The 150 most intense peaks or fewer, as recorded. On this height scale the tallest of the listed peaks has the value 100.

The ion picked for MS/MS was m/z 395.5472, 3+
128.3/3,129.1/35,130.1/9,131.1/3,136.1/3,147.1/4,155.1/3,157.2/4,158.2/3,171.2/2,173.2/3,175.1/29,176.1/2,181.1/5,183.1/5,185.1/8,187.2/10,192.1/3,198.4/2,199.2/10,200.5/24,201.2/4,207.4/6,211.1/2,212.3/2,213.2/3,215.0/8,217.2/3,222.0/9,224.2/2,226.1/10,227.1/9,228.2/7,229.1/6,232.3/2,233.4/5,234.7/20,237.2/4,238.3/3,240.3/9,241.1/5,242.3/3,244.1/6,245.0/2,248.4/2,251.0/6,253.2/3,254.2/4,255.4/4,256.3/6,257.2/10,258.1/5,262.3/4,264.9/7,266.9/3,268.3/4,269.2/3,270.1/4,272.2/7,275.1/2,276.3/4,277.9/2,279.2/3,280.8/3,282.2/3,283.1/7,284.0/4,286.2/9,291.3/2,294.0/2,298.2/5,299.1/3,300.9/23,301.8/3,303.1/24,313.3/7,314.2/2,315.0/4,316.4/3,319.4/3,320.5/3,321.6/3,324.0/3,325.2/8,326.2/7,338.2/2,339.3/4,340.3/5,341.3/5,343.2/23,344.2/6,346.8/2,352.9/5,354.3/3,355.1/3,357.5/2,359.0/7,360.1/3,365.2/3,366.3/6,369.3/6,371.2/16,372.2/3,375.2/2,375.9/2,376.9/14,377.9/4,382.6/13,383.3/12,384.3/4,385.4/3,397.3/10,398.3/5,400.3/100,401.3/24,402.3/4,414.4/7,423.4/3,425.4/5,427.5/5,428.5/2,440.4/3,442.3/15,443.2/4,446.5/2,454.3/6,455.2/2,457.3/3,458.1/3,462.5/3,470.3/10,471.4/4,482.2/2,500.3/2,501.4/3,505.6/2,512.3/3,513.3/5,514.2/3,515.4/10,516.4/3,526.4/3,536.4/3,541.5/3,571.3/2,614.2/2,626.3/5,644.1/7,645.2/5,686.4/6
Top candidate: VKDVVEDPQR (confidence 99%)
PTMs: none
Formula: C50H85N15O18
Precursor error: +0.1 ppm
Share of listed intensity explained: 26%
Bond coverage: 6 of 9
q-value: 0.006
Order taken from the database: V1-D3, V5-E6
Fragment ions: y1 = 175.1, y2-NH3 = 286.2, y2 = 303.1, b3-H2O = 325.2, b3 = 343.2, y3 = 400.3, y3 isotope = 401.3, b4 = 442.3, b4 isotope = 443.2, y4 = 515.4, y4 isotope = 516.4

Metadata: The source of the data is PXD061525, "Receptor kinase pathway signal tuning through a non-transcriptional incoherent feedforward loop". The material is from Arabidopsis thaliana. Experimental condition: treatment: CLE45 peptide; material: seedlings; dose: 20 nM; time: 2 h treatment; extract: anti-GFP immunoprecipitate, MAKR5 gel band 60-100 kDa. The peptides come from proteins digested with trypsin. Mass spectrometer used: Orbitrap Fusion. The fragment scans are low resolution (about ±0.5 m/z).